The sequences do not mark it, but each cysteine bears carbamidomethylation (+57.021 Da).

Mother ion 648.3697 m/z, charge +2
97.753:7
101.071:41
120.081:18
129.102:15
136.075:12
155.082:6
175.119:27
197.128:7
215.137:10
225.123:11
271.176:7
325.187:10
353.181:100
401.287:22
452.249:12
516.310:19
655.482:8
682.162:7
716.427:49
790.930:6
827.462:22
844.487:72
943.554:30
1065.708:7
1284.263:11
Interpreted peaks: y1 +R at 175.119; y3 +LI at 401.287; y4 +D at 516.310; y6 +SI at 716.427; y7 +Q at 844.487; y8 +V at 943.554; b2 +[-17.0265]-QI at 225.123; b3 +Q at 353.181; b4 +V at 452.249; y2-NH3 at 271.176; y7-NH3 at 827.462; a2 at 197.128; a3 at 325.187; imm(Q) at 101.071
Sequences that fit:
1. [-17.0265]-QIQVQSIDLIR (almost certain, 99%)
Elemental formula: C57H98N16O18
Error: +0.3 ppm
Matched intensity: 80%
Protein: TLP18.3, Psb32 and MOLO-1 founding protein of phosphatase (SAMN05444388_102212, A0A1M5IRN7)
Position in protein: 118-128

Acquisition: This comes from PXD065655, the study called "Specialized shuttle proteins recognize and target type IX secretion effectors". The sample analysed here came from Flavobacterium johnsoniae. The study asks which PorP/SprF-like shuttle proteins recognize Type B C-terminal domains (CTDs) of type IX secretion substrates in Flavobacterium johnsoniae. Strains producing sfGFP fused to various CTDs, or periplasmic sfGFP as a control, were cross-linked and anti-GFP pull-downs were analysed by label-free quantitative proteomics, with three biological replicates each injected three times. Recorded for this sample: strain: CJ1827 (streptomycin-resistant derivative of ATCC 17061); material: cell lysate; medium: Casitone Yeast Extract (CYE); extract: anti-GFP co-immunoprecipitation after DSSO cross-linking. The enzyme used for digestion was trypsin. Acquired on Q Exactive Plus. Charge deconvolution was applied to those fragments whose charge was readable.